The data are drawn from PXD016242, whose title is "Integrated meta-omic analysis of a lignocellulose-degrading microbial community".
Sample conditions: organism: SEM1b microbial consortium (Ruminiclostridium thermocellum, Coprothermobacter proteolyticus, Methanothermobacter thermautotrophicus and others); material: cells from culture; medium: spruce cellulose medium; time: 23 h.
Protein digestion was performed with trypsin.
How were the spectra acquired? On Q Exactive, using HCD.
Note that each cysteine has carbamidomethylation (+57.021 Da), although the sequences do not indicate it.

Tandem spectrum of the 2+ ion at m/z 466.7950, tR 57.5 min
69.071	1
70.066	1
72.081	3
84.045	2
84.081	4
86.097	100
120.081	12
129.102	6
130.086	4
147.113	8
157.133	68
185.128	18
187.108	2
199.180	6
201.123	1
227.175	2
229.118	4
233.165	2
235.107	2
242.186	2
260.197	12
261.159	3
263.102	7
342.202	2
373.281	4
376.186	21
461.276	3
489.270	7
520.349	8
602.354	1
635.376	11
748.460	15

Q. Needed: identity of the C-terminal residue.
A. Lysine, K.

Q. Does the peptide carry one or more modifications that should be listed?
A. Negative.

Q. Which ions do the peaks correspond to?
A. immonium K-NH3 = 84.081 | immonium L/I = 86.097 | immonium F = 120.081 | y1-H2O = 129.102 | y1-NH3 = 130.086 | y1 = 147.113 | a2 = 157.133 | b2 = 185.128 | int LI-CO = 199.180 | int ID-CO = 201.123 | int LI = 227.175 | int ID = 229.118 | int FL-CO = 233.165 | int DF-CO = 235.107 | y2-H2O = 242.186 | y2 = 260.197 | int FL = 261.159 | int DF = 263.102 | int LID = 342.202 | y3 = 373.281 | int IDF = 376.186 | int LIDF = 489.270 | y4 = 520.349 | y5 = 635.376 | y6 = 748.460

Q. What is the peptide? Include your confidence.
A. ALIDFLLK (almost certain)

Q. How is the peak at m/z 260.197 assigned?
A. The annotation at m/z 260.197 is y2, which stands for the last 2 residues (LK), charge 1+.

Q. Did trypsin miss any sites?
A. No missed cleavages.

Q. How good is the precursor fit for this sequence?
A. Taking 466.7944 as the calculated m/z, the error equals +1.3 ppm.